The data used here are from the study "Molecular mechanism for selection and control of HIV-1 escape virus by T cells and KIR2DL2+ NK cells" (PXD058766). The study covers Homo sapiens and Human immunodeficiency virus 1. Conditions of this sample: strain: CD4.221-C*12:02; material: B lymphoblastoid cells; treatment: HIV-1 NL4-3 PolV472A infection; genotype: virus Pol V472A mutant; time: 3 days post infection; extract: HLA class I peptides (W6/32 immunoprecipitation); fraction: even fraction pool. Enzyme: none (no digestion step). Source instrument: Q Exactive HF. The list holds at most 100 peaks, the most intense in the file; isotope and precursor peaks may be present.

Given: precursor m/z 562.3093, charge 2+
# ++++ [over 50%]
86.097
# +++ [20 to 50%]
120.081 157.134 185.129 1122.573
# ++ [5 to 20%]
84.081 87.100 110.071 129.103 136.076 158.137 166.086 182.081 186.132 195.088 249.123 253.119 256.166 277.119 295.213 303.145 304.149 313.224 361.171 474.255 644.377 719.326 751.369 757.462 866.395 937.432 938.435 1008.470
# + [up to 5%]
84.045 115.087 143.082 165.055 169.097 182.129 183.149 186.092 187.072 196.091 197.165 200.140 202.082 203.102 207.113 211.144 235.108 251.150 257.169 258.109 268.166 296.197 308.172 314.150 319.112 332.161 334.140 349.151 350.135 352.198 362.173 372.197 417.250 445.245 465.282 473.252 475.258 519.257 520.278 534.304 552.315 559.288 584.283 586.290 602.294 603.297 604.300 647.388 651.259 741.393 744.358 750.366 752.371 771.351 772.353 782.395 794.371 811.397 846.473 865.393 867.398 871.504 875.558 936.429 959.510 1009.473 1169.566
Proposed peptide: KAIPSFLNSF 99%
Calculated monoisotopic mass: 1122.6073 Da; Mass error: -2.9 ppm; Matched intensity: 35%; Cleavages seen: 6 of 9; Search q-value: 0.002; From protein: Unhealthy ribosome biogenesis protein 2 homolog (URB2, Q14146); Organism: Homo sapiens; Neutral mass: 1122.604 Da
Fragment assignments: 166.086 y1+, 253.119 y2+, 811.397 y7+, 200.140 b2+, 313.224 b3+, 644.377 b6+, 757.462 b7+, 871.504 b8+, 235.108 y2-H2O+, 349.151 y3-H2O+, 350.135 y3-NH3+, 794.371 y7-NH3+, 182.129 b2-H2O+, 295.213 b3-H2O+, 296.197 b3-NH3+, 314.150 int(PSF-H2O), 332.161 int(PSF), 445.245 int(IPSF), 559.288 int(PSFLN), 84.081 immonium K-NH3, 86.097 immonium L/I, 120.081 immonium F, 87.100 immonium L/I M+1